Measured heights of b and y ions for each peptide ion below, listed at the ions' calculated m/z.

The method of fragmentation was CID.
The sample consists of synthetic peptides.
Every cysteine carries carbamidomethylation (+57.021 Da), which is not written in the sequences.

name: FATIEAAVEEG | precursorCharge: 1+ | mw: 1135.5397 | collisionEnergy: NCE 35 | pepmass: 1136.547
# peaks
• '562.287': 10 b5
• '575.267': 52 y6
• '633.324': 52 b6
• '704.310': 271 y7
• '803.430': 615 b8
• '817.394': 21 y8
• '932.472': 531 b9
• '1061.515': 1000 b10
END

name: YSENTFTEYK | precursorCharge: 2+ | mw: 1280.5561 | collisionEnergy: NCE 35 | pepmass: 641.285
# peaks
• '251.103': 214 b2
• '310.176': 393 y2
• '344.171': 18 y5^2
• '380.145': 54 b3
• '394.695': 36 y6^2
• '439.219': 196 y3
• '451.716': 18 y7^2
• '494.188': 661 b4
• '516.238': 107 y8^2
• '540.266': 518 y4
• '559.754': 322 y9^2
• '595.236': 303 b5
• '687.335': 518 y5
• '742.304': 107 b6
• '788.383': 464 y6
• '843.352': 89 b7
• '902.425': 696 y7
• '972.395': 125 b8
• '1031.468': 1000 y8
• '1118.500': 428 y9
• '1135.458': 107 b9
END

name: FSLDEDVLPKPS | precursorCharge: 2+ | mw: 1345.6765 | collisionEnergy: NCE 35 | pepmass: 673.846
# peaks
• '203.103': 110 y2
• '235.108': 30 b2
• '331.198': 80 y3
• '428.250': 1000 y4
• '463.219': 70 b4
• '541.334': 590 y5
• '556.795': 60 y10^2
• '572.798': 40 b10^2
• '592.261': 60 b5
• '600.311': 20 y11^2
• '621.324': 150 b11^2
• '640.403': 110 y6
• '707.288': 60 b6
• '755.430': 180 y7
• '806.357': 270 b7
• '884.472': 140 y8
• '919.441': 710 b8
• '999.499': 160 y9
• '1016.494': 60 b9
• '1112.583': 120 y10
• '1144.589': 170 b10
• '1199.615': 20 y11
END

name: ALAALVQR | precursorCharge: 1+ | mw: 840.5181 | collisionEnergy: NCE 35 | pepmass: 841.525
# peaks
• '256.166': 330 b3
• '303.178': 110 y2
• '327.203': 880 b4
• '402.246': 110 y3
• '440.287': 1000 b5
• '515.330': 140 y4
• '539.355': 580 b6
• '586.367': 210 y5
• '657.404': 190 y6
• '667.414': 130 b7
• '770.488': 50 y7
END

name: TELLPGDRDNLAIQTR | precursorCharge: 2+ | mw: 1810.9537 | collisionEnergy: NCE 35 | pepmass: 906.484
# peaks
• '276.167': 20 y2
• '344.182': 110 b3
• '404.225': 40 y3
• '441.738': 20 b8^2
• '457.266': 40 b4
• '499.251': 10 b9^2
• '517.309': 50 y4
• '543.804': 670 y9^2
• '554.318': 20 b5
• '556.273': 30 b10^2
• '588.346': 80 y5
• '601.318': 30 y10^2
• '612.815': 20 b11^2
• '629.829': 30 y11^2
• '648.333': 40 b12^2
• '678.355': 210 y12^2
• '701.430': 70 y6
• '704.875': 10 b13^2
• '726.367': 50 b7
• '734.897': 80 y13^2
• '768.904': 20 b14^2
• '791.439': 1000 y14^2
• '815.473': 630 y7
• '855.960': 20 y15^2
• '882.468': 40 b8
• '930.500': 120 y8
• '997.495': 460 b9
• '1086.601': 60 y9
• '1111.538': 40 b10
• '1224.622': 80 b11
• '1295.659': 190 b12
• '1355.703': 20 y12
• '1408.743': 120 b13
• '1536.802': 30 b14
• '1637.849': 60 b15
END

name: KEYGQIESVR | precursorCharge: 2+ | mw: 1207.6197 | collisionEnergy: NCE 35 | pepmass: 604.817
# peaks
• '175.119': 20 y1
• '258.145': 60 b2
• '274.187': 20 y2
• '361.219': 260 y3
• '421.208': 70 b3
• '476.248': 20 y8^2
• '478.230': 40 b4
• '490.262': 220 y4
• '540.770': 30 y9^2
• '719.372': 70 b6
• '731.405': 90 y6
• '788.426': 390 y7
• '848.415': 100 b7
• '935.447': 30 b8
• '951.489': 1000 y8
• '1034.515': 60 b9
• '1080.532': 660 y9
END

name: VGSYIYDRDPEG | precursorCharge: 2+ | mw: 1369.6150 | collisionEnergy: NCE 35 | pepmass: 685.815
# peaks
• '244.129': 30 b3
• '302.135': 210 y3
• '407.193': 60 b4
• '417.162': 70 y4
• '426.180': 10 y7^2
• '482.722': 30 y8^2
• '520.277': 180 b5
• '535.251': 10 b9^2
• '564.254': 60 y9^2
• '573.263': 210 y5
• '583.777': 60 b10^2
• '607.770': 70 y10^2
• '636.281': 70 y11^2
• '648.299': 530 b11^2
• '798.367': 80 b7
• '851.353': 1000 y7
• '954.468': 120 b8
• '964.437': 330 y8
• '1069.495': 520 b9
• '1127.500': 80 y9
• '1166.548': 20 b10
• '1214.532': 30 y10
• '1271.554': 20 y11
END

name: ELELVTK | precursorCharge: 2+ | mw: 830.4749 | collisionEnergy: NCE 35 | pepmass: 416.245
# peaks
• '147.113': 35 y1
• '230.660': 47 y4^2
• '243.134': 47 b2
• '248.160': 1000 y2
• '295.181': 23 y5^2
• '347.229': 674 y3
• '460.313': 244 y4
• '589.356': 140 y5
END

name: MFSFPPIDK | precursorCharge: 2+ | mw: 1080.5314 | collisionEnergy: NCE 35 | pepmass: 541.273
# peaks
• '262.140': 31 y2
• '279.116': 357 b2
• '366.148': 92 b3
• '472.277': 20 y4
• '475.753': 41 y8^2
• '513.217': 112 b4
• '569.329': 469 y5
• '610.269': 10 b5
• '716.398': 163 y6
• '803.430': 1000 y7
• '820.406': 41 b7
• '935.433': 31 b8
• '950.498': 102 y8
END

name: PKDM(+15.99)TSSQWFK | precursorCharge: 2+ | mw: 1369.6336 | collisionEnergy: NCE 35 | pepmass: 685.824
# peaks
• '226.155': 250 b2
• '294.181': 270 y2
• '295.136': 60 b5^2
• '341.182': 160 b3
• '442.219': 20 y7^2
• '480.261': 320 y3
• '488.217': 80 b4
• '539.237': 90 b9^2
• '573.250': 30 y9^2
• '589.265': 140 b5
• '608.319': 90 y4
• '612.771': 170 b10^2
• '637.298': 690 y10^2
• '676.297': 1000 b6
• '695.351': 110 y5
• '763.329': 40 b7
• '782.383': 260 y6
• '883.431': 280 y7
• '891.388': 230 b8
• '1030.466': 290 y8
• '1077.467': 370 b9
• '1145.493': 860 y9
• '1224.535': 330 b10
• '1273.588': 20 y10
END